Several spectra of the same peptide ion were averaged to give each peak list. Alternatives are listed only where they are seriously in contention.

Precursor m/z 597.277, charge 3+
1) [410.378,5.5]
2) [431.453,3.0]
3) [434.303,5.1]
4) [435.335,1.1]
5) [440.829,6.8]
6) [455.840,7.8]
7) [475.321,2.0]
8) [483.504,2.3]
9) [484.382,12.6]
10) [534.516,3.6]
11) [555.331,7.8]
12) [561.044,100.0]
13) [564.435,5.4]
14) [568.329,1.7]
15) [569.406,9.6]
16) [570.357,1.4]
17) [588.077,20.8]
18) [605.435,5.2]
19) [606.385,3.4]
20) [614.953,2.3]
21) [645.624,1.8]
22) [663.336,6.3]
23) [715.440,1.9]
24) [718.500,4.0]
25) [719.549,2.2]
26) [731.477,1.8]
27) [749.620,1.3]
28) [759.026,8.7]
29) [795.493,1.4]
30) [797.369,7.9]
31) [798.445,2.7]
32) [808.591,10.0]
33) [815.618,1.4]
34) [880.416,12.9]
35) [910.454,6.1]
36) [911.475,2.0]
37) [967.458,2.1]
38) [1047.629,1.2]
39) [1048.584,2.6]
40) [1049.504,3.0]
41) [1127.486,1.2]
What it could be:
1. [iTRAQ4plex]-IYDTC[Carbamidomethyl]IGC[Carbamidomethyl]TQC[Carbamidomethyl]VR | 90%
Modifications: an iTRAQ 4-plex tag on the N-terminus, carbamidomethylation on C5, carbamidomethylation on C8 and carbamidomethylation on C11 | Calculated mass: 1788.8079 Da | Matched intensity: 13% | Backbone bonds with an ion: 4 of 12 | Species: Arabidopsis thaliana | Stretches of unproven order: I1-C5, T9-R13
Fragment assignments: y5 663.336, b5 797.369, y7 880.416, b6 910.454, b7 967.458, b8 1127.486

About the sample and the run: The analysed material came from Arabidopsis thaliana. Ion dissociation was performed by CID.